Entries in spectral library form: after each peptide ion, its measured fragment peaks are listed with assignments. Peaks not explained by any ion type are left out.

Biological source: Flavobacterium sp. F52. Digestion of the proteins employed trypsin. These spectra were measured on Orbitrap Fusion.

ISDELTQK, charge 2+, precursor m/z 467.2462
376.2177  11.2 y3
417.1956  3.3 a4
445.1922  6.4 b4
489.2996  8.9 y4
618.3442  10.8 y5
733.3713  43.6 y6
802.3935  7.6 y7-H2O
820.4023  100.0 y7
Assignment confidence: 0.99

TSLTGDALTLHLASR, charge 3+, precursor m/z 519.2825
333.1852  3.3 y3
385.2102  4.2 b4-H2O
403.2166  3.6 b4
446.2728  4.7 y4
455.7740  4.8 y8^2
491.2956  17.9 y9^2
513.2780  12.3 p-H2O^3
513.6139  13.8 p-NH3^3
548.8120  6.5 y10^2
577.3169  70.6 y11^2
583.3299  24.6 y5
619.3362  3.9 y12-NH3^2
627.8412  100.0 y12^2
675.8754  3.9 y13-NH3^2
684.3835  55.7 y13^2
696.4121  14.2 y6
718.8882  3.6 y14-H2O^2
727.8970  12.6 y14^2
728.3992  13.4 y14^2 M+1
797.4603  15.3 y7
842.4320  3.0 b9-H2O
910.5408  4.9 y8
Assignment confidence: 0.99

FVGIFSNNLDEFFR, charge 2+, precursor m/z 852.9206
247.1446  21.9 b2
304.1646  83.2 b3
389.2539  97.9 a4
417.2508  80.2 b4
469.2549  37.5 y3
536.3195  50.6 a5
564.3163  31.8 b5
598.2980  46.9 y4
644.7953  33.7 y10^2
645.3012  52.2 y10^2 M+1
713.3231  63.7 y5
729.8545  53.6 y12^2
826.4114  35.6 y6
843.9208  26.0 p-H2O^2
844.4115  46.3 p-NH3^2
844.9114  72.3 p-NH3^2 M+1
940.4484  17.0 y7
1054.4900  33.3 y8
1141.5253  100.0 y9
1288.5907  86.8 y10
Assignment confidence: 0.99